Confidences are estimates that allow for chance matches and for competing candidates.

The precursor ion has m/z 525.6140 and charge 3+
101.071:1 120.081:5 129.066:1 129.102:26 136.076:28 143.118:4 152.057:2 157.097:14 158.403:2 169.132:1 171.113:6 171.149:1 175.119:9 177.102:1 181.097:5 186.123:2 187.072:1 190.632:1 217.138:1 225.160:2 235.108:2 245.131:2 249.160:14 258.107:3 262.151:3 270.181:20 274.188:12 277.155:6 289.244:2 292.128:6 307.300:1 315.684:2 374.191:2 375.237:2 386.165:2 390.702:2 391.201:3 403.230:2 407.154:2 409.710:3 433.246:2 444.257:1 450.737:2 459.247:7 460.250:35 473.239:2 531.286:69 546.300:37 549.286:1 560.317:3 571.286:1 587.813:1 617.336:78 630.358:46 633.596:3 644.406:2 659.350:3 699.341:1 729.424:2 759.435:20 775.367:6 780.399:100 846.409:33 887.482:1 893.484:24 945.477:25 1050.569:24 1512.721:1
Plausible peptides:
#1 AGEQGKGFAVVAGEVR, confident
PTMs: none | Precursor mass error: -0.7 ppm | Share of listed intensity explained: 38% | Protein match: Aerotaxis receptor (aer, P50466) | Taxon: Escherichia coli | Residues the ladder does not order: A1-G2, G5-K6, G7-F8
Peak identities: y1 (175.119) | y2 (274.188) | y3 (403.230) | y4 (460.250) | y5 (531.286) | y6 (630.358) | y6(2+) (315.684) | y7 (729.424) | b2 (129.066) | b3 (258.107) | b4 (386.165) | b6 (571.286) | b8 (775.367) | b9 (846.409) | b10 (945.477) | b10(2+) (473.239) | b12-H2O(2+) (549.286) | a2 (101.071) | int AVV (270.181) | imm. F (120.081)

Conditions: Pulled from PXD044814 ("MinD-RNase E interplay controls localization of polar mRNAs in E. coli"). Biological source: Escherichia coli. Recorded for this sample: strain: chi1488 (minicell-producing); material: minicells (cell poles); extract: anti-GFP pull-down of MS2-GFP-bound RNA, on-bead tryptic digest. Digestion protease: trypsin. Instrument: Q Exactive Plus. Fragment m/z values are singly charged equivalents where a charge could be assigned, and as recorded otherwise.